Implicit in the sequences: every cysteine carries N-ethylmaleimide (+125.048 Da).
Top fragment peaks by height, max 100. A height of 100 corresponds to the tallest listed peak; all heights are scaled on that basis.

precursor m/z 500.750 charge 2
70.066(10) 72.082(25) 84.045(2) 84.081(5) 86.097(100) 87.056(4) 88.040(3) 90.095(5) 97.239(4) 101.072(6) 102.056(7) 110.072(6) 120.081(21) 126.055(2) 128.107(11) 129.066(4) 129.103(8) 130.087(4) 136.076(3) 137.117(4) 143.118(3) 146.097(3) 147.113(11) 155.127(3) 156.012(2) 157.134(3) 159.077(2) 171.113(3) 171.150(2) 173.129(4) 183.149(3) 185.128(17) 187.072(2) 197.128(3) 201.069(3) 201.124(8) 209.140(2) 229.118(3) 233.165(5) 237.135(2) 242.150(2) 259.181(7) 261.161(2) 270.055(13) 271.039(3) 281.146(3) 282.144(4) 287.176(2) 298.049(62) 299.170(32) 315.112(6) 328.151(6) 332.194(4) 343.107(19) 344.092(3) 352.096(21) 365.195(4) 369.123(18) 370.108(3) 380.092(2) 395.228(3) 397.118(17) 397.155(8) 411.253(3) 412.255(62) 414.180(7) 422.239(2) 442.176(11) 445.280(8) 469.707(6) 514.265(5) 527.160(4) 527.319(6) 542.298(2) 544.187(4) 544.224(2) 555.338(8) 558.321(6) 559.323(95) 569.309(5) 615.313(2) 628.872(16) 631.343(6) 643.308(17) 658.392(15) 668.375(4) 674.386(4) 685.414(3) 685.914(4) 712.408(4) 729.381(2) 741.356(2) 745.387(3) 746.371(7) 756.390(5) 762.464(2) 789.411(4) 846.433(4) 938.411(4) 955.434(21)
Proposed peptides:
* CNVFINR[+10.0083] - 98%
Elemental formula: C37[13C]6H67N9[15N]4O12S | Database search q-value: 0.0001 | Species: Drosophila melanogaster | Residues the ladder does not order: C1-N2
Fragment ions:
y1: 185.128
y2: 299.170
y3: 412.255
y4: 559.323
y5: 658.392
b2: 343.107
b3: 442.176
y2-NH3: 282.144
y3-NH3: 395.228
y4-NH3: 542.298
a1: 201.069
a2: 315.112
a3: 414.180
int. FI-CO: 233.165
int. FI: 261.161
imm. V: 72.082
imm. L/I: 86.097
imm. N: 87.056
imm. F: 120.081

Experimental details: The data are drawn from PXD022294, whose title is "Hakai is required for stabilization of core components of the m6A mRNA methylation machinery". Sample from Drosophila melanogaster. Conditions of this sample: strain: S2R+; material: cells; silac mix: Hakai knockdown (heavy) vs lacZ control knockdown (light), forward. Digestion protease: trypsin. MS2 spectra: HCD, acquired on Q Exactive Plus.